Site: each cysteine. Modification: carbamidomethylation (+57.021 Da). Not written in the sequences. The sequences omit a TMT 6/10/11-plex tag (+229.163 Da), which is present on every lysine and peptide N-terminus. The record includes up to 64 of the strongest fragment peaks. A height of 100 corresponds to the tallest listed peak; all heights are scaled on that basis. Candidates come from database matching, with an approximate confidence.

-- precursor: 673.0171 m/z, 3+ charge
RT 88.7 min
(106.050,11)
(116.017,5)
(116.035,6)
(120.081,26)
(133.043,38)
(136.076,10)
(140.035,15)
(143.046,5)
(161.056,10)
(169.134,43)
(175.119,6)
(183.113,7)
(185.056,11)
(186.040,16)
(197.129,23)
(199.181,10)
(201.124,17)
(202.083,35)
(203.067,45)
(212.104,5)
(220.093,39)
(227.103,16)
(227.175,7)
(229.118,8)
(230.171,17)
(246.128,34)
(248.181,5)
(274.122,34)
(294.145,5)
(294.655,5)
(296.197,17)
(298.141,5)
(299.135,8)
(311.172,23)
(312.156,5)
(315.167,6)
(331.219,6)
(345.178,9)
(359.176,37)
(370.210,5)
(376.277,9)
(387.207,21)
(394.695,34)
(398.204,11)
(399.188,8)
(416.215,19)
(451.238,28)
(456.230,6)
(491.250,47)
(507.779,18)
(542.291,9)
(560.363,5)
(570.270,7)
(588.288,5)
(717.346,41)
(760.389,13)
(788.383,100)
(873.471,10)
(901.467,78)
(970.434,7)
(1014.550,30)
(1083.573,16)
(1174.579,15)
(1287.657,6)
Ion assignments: y1 +S = 106.050, y2 +N = 220.093, y4 +PV = 416.215, b1 +T = 331.219, b2 +C = 491.250, b4 +PE = 717.346, b5 +A = 788.383, b6 +L = 901.467, b7 +I = 1014.550, b8 +C = 1174.579, b9 +I = 1287.657, y2-H2O = 202.083, y2-NH3 = 203.067, y4-H2O = 398.204, y4-NH3 = 399.188, a5 = 760.389, a6 = 873.471, internal PV-CO = 169.134, internal IS-H2O = 183.113, internal PV = 197.129, internal LI-CO = 199.181, internal IS = 201.124, internal NP = 212.104, internal PE = 227.103, internal LI = 227.175, internal IC-CO = 246.128, internal IC = 274.122, internal PEA = 298.141, internal SNP = 299.135, internal NPV = 311.172, internal ISN = 315.167, internal LIC = 387.207, immonium C(cam) = 133.043, intact tag = 230.171
Matches:
1. TCPEALICIISNPVNS (prob. 99%)
Mods: only the fixed ones
Elemental formula: C83[13C]4H146N21[15N]O28S2
Intensity explained: 70%
Bond coverage: 11 of 15
Protein: Malate dehydrogenase (MDH2, I3KY60)
Protein's organism: Oreochromis niloticus
Observed mass: 2016.029 Da
Stretches of unproven order: P3-E4, I10-N12, P13-V14

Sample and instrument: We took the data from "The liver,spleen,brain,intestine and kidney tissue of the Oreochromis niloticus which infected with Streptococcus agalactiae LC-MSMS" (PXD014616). The sample was prepared from Oreochromis niloticus niloticus. Sample conditions: fraction: 5. Peptides were produced with trypsin as the protease. Spectra from Q Exactive, fragmentation method HCD.